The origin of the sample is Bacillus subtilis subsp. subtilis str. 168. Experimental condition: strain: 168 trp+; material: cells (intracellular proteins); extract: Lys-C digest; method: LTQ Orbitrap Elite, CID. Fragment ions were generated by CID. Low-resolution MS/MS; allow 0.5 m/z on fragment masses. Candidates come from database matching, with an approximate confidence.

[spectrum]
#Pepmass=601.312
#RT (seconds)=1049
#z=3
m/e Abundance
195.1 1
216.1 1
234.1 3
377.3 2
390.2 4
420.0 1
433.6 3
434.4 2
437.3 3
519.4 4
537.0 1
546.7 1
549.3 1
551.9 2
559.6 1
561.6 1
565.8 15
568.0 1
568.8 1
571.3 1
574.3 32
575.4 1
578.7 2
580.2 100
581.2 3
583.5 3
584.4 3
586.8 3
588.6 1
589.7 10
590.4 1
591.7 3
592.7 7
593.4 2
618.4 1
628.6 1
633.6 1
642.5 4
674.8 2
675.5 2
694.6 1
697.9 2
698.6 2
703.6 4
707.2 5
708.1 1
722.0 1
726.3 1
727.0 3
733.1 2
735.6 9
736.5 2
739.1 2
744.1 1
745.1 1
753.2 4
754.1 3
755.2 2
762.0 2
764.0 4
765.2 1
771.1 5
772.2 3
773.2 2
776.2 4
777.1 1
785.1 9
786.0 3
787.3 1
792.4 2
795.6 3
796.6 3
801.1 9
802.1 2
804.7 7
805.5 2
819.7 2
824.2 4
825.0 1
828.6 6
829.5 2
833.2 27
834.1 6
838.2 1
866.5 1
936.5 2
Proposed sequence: HGTTRSLLGNM[Oxidation]VEGVSK
Posterior probability: 0.99
Explained intensity: 19% | Bonds covered: 9 of 16 | Protein's organism: Bacillus subtilis | Peptide ends: one end was not made by the enzyme
Peak labels:
- y2, 234.1
- y4, 390.2
- y9, 936.5
- y13^2+, 703.6
- y15^2+, 804.7
- y16^2+, 833.2
- b12^2+, 642.5
- b14^2+, 735.6
- b15^2+, 785.1
- b16^2+, 828.6